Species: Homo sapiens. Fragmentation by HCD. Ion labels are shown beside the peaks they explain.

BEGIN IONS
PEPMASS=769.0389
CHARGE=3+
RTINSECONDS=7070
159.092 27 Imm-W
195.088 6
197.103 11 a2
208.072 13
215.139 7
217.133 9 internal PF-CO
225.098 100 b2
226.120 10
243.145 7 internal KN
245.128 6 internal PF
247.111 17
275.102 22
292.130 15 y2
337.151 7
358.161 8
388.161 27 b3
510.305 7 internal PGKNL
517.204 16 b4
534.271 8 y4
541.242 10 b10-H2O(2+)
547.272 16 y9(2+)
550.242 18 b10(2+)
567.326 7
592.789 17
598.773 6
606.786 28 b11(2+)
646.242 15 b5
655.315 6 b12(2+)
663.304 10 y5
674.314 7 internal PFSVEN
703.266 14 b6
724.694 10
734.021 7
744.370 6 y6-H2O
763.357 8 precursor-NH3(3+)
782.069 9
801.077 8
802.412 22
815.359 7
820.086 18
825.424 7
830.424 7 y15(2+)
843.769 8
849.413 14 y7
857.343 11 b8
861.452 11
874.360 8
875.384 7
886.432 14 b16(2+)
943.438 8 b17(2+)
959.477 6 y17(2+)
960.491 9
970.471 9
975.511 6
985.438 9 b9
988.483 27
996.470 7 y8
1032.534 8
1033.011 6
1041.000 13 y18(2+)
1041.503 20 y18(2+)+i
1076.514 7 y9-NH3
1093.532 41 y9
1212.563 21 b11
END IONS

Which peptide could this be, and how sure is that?
SHYEEGPGKNLPFSVENKWS
P(correct): 99%
Other candidates: n/a

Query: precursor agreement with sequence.
A theoretical m/z of 769.0343 puts the error at +6.0 ppm.

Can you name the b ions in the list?
b2, b3, b4, b5, b6, b8, b9, b10, b11, b12, b16 and b17.

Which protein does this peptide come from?
Cytochrome c oxidase subunit 7C, mitochondrial (COX7C, P15954), residues 17 to 36.

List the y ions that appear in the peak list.
y2, y4, y5, y7, y8, y9, y15, y17 and y18.